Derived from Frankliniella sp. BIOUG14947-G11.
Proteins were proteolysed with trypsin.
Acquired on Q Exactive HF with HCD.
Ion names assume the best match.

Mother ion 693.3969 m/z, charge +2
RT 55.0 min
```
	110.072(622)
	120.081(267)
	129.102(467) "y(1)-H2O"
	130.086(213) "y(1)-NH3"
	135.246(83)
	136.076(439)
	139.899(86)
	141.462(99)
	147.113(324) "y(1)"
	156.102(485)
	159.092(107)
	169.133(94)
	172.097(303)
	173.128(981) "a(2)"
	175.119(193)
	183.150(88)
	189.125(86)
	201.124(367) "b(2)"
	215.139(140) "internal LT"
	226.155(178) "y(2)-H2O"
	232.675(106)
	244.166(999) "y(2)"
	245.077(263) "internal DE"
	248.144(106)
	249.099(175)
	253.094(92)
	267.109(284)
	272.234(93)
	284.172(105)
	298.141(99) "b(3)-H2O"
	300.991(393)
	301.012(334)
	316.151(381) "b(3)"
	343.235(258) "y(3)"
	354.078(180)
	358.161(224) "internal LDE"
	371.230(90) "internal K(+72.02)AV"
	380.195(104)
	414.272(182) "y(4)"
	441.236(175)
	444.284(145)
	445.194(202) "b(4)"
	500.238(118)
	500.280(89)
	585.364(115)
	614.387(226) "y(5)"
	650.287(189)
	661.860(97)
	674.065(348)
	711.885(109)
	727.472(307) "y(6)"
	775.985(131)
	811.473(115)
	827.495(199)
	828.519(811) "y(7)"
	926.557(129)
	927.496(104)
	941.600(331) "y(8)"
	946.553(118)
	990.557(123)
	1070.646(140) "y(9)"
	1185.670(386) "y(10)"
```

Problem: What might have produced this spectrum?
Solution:
- SLDELTLK(+72.02)AVPK, highly likely

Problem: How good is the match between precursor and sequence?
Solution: Theoretical m/z 693.3979; mass error -1.5 ppm.

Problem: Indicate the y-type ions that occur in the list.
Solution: y1, y2, y3, y4, y5, y6, y7, y8, y9 and y10.